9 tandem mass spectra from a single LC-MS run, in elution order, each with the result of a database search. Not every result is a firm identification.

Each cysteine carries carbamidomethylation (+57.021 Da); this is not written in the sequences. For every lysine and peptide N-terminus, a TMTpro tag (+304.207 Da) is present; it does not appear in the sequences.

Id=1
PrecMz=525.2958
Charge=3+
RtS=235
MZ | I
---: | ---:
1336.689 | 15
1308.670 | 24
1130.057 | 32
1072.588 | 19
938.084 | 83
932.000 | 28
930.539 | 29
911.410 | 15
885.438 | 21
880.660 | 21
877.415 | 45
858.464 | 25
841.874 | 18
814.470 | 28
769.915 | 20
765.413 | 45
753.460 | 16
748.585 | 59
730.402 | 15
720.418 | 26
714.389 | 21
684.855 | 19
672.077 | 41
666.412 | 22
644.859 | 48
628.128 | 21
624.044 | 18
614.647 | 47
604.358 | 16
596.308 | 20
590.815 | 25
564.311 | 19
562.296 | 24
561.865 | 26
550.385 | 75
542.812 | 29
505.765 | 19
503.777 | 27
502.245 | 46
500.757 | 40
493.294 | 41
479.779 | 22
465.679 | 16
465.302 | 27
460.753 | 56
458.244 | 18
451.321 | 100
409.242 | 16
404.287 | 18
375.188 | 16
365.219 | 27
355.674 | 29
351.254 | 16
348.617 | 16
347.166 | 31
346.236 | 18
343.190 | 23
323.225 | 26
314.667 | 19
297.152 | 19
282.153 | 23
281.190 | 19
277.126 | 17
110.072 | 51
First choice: no peptide assigned

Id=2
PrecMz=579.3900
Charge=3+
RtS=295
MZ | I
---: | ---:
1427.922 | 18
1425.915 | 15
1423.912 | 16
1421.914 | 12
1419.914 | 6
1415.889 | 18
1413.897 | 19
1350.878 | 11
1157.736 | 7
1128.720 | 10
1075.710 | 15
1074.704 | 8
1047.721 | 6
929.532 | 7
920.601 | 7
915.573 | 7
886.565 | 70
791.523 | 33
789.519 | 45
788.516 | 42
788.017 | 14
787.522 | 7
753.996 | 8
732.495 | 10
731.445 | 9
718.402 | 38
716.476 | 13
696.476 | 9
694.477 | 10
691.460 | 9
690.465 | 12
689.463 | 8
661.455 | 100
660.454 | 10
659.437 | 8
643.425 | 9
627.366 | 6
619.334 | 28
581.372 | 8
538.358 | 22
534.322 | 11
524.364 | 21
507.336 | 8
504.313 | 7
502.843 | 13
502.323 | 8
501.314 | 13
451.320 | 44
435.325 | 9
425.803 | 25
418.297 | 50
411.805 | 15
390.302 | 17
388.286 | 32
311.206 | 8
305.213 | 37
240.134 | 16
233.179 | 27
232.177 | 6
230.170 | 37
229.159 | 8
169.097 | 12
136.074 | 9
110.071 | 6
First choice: LKPGAPLK (good)
Chemical formula: C63[13C]21H145N13[15N]6O18
Share of listed intensity explained: 40%
Bond coverage: 6 of 7
Peak identities: 661.455 [y3], 886.565 [y6], 418.297 [b1], 789.519 [y5], 451.320 [y1], 305.213 [whole tag], 425.803 [b2++], 538.358 [b5++], 390.302 [a1], 1075.710 [b5], 502.843 [b4++], 732.495 [y4], 643.425 [b7++], 1047.721 [a5]

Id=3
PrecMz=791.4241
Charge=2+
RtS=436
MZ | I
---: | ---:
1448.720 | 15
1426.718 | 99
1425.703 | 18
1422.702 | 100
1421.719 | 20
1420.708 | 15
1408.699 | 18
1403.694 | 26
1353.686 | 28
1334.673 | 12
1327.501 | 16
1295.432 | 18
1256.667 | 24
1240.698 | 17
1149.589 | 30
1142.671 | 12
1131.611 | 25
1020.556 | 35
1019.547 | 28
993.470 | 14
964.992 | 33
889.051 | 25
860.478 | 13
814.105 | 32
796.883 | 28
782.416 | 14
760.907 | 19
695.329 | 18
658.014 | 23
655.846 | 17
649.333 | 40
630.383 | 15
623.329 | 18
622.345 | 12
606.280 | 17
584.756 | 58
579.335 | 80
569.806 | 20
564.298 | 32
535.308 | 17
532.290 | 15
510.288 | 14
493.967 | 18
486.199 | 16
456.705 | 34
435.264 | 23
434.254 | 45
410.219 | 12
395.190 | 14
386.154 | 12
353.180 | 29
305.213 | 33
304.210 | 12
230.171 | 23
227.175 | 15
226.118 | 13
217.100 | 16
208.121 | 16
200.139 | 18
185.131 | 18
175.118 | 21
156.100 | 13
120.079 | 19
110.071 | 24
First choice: unassigned

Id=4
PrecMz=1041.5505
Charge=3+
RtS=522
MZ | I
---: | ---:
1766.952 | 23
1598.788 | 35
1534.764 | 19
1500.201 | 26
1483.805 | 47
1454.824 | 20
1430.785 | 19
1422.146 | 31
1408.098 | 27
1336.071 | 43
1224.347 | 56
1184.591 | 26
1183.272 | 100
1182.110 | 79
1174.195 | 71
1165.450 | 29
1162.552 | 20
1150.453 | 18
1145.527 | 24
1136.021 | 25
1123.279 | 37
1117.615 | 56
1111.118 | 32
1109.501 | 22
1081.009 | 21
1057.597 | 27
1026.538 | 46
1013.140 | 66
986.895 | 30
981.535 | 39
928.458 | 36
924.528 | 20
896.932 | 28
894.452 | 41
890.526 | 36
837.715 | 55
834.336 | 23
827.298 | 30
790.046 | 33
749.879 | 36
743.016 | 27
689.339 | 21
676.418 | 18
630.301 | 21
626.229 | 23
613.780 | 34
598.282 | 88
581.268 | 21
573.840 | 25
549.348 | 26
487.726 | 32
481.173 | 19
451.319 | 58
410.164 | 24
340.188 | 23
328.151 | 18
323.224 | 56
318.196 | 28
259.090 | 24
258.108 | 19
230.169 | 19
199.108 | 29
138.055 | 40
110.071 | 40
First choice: unknown

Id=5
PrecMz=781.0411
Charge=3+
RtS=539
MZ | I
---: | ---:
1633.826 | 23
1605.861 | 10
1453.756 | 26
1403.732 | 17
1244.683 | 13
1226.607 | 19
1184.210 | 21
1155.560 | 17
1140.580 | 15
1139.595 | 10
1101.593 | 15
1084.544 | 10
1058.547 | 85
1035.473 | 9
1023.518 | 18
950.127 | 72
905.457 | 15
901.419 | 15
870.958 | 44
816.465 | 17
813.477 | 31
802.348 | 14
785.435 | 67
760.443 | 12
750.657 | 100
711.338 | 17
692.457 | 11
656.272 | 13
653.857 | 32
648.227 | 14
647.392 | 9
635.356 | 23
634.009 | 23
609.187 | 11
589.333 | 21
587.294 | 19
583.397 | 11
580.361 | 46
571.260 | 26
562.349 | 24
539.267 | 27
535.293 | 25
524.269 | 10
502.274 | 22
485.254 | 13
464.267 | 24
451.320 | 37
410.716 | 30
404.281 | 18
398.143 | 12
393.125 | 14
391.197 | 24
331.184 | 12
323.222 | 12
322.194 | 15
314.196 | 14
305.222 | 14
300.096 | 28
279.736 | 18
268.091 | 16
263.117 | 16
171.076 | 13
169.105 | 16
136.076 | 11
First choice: no peptide assigned

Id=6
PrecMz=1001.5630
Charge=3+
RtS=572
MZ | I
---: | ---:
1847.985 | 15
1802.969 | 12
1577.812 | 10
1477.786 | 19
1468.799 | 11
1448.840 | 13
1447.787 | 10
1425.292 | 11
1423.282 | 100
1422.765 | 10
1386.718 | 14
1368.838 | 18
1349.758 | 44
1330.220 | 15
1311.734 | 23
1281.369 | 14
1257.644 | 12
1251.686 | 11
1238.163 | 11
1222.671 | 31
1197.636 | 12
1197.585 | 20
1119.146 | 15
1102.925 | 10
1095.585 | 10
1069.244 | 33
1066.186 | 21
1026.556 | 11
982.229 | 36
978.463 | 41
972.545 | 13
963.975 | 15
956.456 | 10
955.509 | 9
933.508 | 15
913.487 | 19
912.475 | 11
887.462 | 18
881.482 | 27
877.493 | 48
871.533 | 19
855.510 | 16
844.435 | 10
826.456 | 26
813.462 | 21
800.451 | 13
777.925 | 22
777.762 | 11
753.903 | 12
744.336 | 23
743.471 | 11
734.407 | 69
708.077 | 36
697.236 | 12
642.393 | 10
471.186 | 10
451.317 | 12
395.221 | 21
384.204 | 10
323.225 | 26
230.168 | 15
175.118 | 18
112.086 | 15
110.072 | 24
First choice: unknown

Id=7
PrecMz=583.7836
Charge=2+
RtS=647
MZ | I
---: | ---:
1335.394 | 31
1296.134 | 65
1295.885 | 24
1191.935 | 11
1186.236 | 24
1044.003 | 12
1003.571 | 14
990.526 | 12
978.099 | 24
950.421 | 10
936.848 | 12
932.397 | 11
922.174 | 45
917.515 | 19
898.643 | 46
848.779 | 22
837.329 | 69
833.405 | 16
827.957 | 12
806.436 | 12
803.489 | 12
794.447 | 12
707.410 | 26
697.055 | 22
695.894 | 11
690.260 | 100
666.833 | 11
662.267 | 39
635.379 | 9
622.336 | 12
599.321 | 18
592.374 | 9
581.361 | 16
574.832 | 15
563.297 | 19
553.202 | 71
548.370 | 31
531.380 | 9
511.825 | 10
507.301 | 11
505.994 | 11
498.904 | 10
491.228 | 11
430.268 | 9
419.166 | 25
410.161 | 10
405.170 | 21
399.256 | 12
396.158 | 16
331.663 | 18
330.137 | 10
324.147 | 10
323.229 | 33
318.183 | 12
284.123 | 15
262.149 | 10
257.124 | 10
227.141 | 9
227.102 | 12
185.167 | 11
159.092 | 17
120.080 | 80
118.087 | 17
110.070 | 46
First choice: no peptide assigned

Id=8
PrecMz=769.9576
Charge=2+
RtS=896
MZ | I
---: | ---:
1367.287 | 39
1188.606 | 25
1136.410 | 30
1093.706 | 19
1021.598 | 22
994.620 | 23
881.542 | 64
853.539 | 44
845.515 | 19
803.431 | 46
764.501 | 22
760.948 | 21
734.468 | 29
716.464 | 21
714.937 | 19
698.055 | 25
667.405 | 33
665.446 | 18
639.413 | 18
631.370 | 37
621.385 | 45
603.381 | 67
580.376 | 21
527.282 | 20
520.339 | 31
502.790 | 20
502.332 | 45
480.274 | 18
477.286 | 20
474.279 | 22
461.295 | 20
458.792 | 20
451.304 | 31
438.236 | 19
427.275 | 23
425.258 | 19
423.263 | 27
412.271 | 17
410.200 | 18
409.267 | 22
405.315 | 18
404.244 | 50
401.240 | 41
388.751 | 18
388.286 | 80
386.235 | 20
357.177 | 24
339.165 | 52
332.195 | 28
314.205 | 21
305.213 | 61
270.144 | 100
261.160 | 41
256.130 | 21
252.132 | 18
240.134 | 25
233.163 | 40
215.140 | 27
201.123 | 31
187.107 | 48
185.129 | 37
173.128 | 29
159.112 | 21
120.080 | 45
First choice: unknown

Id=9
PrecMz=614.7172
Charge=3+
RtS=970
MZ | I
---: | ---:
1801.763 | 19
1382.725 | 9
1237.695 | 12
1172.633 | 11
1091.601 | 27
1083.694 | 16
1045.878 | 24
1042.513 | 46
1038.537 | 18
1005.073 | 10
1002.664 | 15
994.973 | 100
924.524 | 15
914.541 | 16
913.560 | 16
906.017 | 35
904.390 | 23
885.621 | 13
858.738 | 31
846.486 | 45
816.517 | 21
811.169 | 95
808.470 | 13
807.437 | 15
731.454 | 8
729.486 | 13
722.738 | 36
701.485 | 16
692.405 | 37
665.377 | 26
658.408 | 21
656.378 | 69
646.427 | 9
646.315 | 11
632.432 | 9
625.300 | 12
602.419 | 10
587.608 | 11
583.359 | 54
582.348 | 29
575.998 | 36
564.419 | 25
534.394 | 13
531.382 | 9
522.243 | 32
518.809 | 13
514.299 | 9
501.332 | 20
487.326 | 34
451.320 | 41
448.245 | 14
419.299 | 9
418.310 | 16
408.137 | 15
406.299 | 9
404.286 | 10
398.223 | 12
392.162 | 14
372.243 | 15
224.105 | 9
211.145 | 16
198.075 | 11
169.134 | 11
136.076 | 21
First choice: LLVADLLYWK (speculative)
Peak identities: 656.378 [y8++], 451.320 [y1], 136.076 [Y immonium], 816.517 [b5], 701.485 [b4], 913.560 [y4], 531.382 [b2]

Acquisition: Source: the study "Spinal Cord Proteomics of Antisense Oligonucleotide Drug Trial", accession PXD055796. The sample was sourced from Homo sapiens. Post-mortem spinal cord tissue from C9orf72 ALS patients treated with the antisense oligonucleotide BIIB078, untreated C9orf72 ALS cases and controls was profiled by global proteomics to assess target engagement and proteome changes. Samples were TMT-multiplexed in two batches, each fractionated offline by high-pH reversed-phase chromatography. Proteins were digested with trypsin. The measurements used Orbitrap Astral as the mass spectrometer and HCD for fragmentation.